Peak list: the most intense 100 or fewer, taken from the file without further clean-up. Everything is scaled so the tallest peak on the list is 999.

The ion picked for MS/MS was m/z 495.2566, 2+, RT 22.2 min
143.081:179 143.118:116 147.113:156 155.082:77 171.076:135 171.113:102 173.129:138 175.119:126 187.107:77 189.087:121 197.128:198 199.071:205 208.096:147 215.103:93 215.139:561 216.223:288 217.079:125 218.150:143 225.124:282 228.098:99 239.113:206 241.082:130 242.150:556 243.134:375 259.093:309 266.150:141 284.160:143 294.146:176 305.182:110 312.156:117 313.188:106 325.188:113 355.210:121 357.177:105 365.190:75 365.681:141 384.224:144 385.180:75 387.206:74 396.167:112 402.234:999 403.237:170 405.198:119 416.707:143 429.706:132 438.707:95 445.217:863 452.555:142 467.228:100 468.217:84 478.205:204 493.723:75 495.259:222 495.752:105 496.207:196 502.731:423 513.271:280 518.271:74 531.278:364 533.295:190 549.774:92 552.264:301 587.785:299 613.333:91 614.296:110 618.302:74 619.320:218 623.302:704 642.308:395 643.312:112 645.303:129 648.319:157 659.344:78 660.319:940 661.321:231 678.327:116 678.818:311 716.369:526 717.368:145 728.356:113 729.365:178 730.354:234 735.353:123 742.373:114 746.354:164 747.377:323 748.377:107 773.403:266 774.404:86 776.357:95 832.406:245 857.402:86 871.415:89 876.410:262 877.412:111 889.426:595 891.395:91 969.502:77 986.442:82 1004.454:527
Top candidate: LEQTYHAK
Probability: 99%
Mods: none | Molecular formula: C44H68N12O14 | Calculated monoisotopic mass: 988.4978 Da | Explained intensity: 18% | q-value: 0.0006 | Protein match: Lamin-B1 (LMNB1, A0AAA9TNY2) | Residues: 264-271 | Species: Bos taurus | Neutral mass: 988.499 Da
Fragment ions:
147.11 y1
215.14 a2
218.15 y2
225.12 b2-H2O
243.13 b2
355.21 y3
365.19 y6-H2O++
365.68 y6-NH3++
429.71 y7-H2O++
495.26 prec++
518.27 y4
619.32 y5
729.37 y6-H2O
730.35 y6-NH3
747.38 y6
748.38 y6 isotope
876.41 y7
877.41 y7 isotope

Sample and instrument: Sample source (organism): Bos taurus. Sample conditions: material: testes parenchyma. The proteins were cleaved with trypsin. Instrument: Q Exactive; fragmentation: HCD.